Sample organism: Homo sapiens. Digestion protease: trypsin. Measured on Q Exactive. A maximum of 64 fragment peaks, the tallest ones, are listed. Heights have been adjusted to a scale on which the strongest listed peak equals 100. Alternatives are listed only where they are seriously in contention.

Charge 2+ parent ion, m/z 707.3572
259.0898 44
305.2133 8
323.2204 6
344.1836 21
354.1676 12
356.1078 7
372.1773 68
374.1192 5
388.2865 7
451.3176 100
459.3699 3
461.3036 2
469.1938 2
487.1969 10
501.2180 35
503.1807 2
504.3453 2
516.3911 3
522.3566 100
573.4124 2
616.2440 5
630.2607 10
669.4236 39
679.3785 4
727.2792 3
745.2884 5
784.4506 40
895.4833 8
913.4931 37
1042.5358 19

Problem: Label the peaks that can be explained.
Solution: 451.3176 [y1 +K[TMTpro]], 522.3566 [y2 +A], 669.4236 [y3 +F], 784.4506 [y4 +D], 913.4931 [y5 +E], 1042.5358 [y6 +E], 259.0898 [b2 +[Acetyl]-SE], 372.1773 [b3 +L], 501.2180 [b4 +E], 630.2607 [b5 +E], 745.2884 [b6 +D], 504.3453 [y2-H2O], 895.4833 [y5-H2O], 354.1676 [b3-H2O], 727.2792 [b6-H2O], 344.1836 [a3], 356.1078 [internal-EED-H2O], 374.1192 [internal-EED], 305.2133 [cleaved tag]

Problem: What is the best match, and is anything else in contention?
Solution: [Acetyl]-SELEEDFAK[TMTpro] [99%]

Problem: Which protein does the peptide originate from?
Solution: cGMP-dependent protein kinase 1 (PRKG1, Q13976), residues 2 to 10.